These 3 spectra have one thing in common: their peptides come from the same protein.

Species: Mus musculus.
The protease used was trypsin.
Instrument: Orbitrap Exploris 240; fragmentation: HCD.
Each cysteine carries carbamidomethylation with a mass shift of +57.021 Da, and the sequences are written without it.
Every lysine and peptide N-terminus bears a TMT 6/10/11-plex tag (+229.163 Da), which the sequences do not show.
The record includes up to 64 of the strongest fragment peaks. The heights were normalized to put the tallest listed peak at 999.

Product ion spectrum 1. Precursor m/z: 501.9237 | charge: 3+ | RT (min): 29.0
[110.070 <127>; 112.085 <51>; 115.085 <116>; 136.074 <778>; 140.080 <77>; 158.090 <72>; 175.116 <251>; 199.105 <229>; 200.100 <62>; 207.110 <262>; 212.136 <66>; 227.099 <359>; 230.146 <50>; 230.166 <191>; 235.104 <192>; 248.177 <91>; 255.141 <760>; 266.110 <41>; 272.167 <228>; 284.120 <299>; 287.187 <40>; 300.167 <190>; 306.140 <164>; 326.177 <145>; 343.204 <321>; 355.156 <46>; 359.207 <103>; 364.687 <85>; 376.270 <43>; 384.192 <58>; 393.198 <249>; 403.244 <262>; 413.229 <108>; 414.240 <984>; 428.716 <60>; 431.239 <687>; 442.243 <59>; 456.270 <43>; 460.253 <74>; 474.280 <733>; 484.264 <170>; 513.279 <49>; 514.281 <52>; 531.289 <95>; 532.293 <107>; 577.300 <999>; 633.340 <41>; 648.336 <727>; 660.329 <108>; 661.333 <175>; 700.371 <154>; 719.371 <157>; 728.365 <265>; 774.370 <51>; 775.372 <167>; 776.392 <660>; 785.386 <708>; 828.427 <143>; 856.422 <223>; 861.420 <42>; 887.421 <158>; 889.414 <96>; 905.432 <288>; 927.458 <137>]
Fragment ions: y1 = 175.116, y2 = 272.167, y3 = 343.204, y4 = 414.240, y5 = 577.300, y6 = 648.336, y7 = 719.371, y8 = 776.392, y9 = 905.432, b1 = 287.187, b3 = 431.239, b6 = 728.365, b7 = 785.386, b8 = 856.422, b9 = 927.458, y1-NH3 = 158.090, y2-NH3 = 255.141, y3-NH3 = 326.177, y9-H2O = 887.421, b3-H2O = 413.229, b4-H2O = 484.264, a3 = 403.244, a6 = 700.371, a8 = 828.427, PE-CO internal = 199.105, GAA internal = 200.100, AY-CO internal = 207.110, PE internal = 227.099, AY internal = 235.104, PEG-H2O internal = 266.110, PEG internal = 284.120, AAY internal = 306.140, APEG internal = 355.156, immonium R-NH3 = 112.085, immonium Y = 136.074, cleaved tag = 230.166
Possible identities:
1) GGSAPEGAAYAAPR, very strong, 99%

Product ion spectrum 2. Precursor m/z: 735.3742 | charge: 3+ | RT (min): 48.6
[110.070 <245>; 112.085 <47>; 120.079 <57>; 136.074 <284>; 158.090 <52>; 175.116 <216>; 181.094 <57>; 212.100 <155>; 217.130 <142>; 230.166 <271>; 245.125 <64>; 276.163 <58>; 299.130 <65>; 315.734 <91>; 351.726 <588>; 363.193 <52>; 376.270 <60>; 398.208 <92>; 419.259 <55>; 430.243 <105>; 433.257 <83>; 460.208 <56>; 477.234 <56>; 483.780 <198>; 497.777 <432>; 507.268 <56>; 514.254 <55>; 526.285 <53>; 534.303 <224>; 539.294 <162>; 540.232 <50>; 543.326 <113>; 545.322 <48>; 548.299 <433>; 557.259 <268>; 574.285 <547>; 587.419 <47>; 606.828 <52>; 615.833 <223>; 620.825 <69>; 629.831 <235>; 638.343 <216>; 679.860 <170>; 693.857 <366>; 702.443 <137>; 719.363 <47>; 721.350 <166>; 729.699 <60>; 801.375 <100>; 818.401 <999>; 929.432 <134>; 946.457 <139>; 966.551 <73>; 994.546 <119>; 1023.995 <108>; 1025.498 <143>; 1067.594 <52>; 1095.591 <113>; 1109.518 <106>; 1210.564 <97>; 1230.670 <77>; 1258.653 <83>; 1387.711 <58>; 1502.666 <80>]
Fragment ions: y1 = 175.116, y2 = 276.163, y3 = 363.193, y4 = 477.234, y5 = 574.285, y6 = 721.350, y7 = 818.401, y8 = 946.457, y9 = 1109.518, y10 = 1210.564, y12 = 1502.666, b1 = 587.419, b2 = 702.443, b2(2+) = 351.726, b3(2+) = 433.257, b4 = 994.546, b4(2+) = 497.777, b5 = 1095.591, b5(2+) = 548.299, b6 = 1258.653, b6(2+) = 629.831, b7(2+) = 693.857, y1-NH3 = 158.090, y4-NH3 = 460.208, y5-NH3 = 557.259, y7-NH3 = 801.375, y8-NH3 = 929.432, b5-H2O(2+) = 539.294, b6-H2O(2+) = 620.825, a4 = 966.551, a5 = 1067.594, precursor-NH3(3+) = 729.699, PN internal = 212.100, PF-CO internal = 217.130, PF internal = 245.125, PNS internal = 299.130, immonium R-NH3 = 112.085, immonium F = 120.079, immonium Y = 136.074, cleaved tag = 230.166
Possible identities:
1) KDYETYQPFPNSTR, very strong, 99%

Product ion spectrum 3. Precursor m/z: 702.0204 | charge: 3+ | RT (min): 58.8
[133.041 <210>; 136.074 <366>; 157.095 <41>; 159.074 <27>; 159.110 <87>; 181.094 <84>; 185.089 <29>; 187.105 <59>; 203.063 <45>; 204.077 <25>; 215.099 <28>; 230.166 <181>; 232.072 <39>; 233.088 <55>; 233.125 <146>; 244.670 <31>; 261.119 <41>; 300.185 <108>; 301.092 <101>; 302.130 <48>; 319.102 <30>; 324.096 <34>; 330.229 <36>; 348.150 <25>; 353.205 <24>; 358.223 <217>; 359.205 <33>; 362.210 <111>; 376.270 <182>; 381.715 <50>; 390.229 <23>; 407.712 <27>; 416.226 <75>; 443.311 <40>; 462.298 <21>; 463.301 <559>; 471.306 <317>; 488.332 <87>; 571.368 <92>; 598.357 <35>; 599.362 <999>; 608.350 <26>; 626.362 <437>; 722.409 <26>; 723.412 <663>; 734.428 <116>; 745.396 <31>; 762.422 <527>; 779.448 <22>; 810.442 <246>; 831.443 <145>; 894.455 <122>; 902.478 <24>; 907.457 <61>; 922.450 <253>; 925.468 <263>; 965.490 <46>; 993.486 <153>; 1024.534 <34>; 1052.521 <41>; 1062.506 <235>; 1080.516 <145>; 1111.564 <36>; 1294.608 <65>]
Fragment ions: y1 = 376.270, y2 = 463.301, y3 = 626.362, y4 = 723.412, y4(2+) = 362.210, y5 = 810.442, y6 = 925.468, y7 = 1024.534, y8 = 1111.564, b1 = 358.223, b2 = 471.306, b3 = 599.362, b4 = 762.422, b5 = 922.450, b6 = 993.486, b7 = 1080.516, b9 = 1294.608, y3-H2O = 608.350, y4-H2O(2+) = 353.205, y6-H2O = 907.457, b4-NH3 = 745.396, b7-H2O = 1062.506, a1 = 330.229, a2 = 443.311, a3 = 571.368, a4 = 734.428, a5 = 894.455, a6 = 965.490, precursor(2+) = 1052.521, SP-CO internal = 157.095, AS internal = 159.074, SV-CO internal = 159.110, SP internal = 185.089, SV internal = 187.105, DS internal = 203.063, CA-CO internal = 204.077, VD internal = 215.099, CA internal = 232.072, PY-CO internal = 233.125, PY internal = 261.119, CAS-H2O internal = 301.092, SVD internal = 302.130, CAS internal = 319.102, YC internal = 324.096, SPY internal = 348.150, immonium C(cam) = 133.041, immonium Y = 136.074, cleaved tag = 230.166
Possible identities:
1) QLQYCASVDSPYSK, very strong, 99%

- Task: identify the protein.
  Catenin delta-2 (Ctnnd2, O35927).

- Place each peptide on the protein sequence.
  GGSAPEGAAYAAPR (280-293), QLQYCASVDSPYSK (502-515), KDYETYQPFPNSTR (1174-1187).

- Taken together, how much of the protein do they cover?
  Coverage = 42/1247 residues = 3%.